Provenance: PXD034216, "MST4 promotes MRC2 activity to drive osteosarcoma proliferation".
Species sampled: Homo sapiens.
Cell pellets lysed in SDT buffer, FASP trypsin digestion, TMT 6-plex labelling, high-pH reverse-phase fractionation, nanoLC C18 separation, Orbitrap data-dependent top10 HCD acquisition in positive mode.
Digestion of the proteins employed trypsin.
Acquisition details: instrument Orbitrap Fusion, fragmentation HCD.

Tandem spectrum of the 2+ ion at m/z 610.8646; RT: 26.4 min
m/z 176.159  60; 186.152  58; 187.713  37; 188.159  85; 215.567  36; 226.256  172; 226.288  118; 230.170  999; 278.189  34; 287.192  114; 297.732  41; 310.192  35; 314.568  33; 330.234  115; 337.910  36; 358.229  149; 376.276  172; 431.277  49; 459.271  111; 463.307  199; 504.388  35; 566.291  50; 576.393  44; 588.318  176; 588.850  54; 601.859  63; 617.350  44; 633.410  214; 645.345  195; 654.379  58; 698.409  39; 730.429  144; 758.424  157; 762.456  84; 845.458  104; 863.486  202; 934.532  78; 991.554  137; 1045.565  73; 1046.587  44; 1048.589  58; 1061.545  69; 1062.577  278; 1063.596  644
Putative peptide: (tmt)-GATEGLSK(tmt) - 99%
Calculated mass: 1219.7178 Da
Backbone bonds with an ion: 7 of 7
Protein: Cleavage and polyadenylation specificity factor subunit 1 (CPSF1, Q10570)
Precursor neutral mass: 1219.715 Da
Residues the ladder does not order: none
Assignments: y1 376.28 | y2 463.31 | y3 576.39 | y4 633.41 | y5 762.46 | y7 934.53 | b1 287.19 | b2 358.23 | b3 459.27 | b4 588.32 | b5 645.35 | b6 758.42 | b7 845.46 | a2 330.23 | a3 431.28 | a5 617.35 | a6 730.43 | parent-H2O++ 601.86 | tag ion 230.17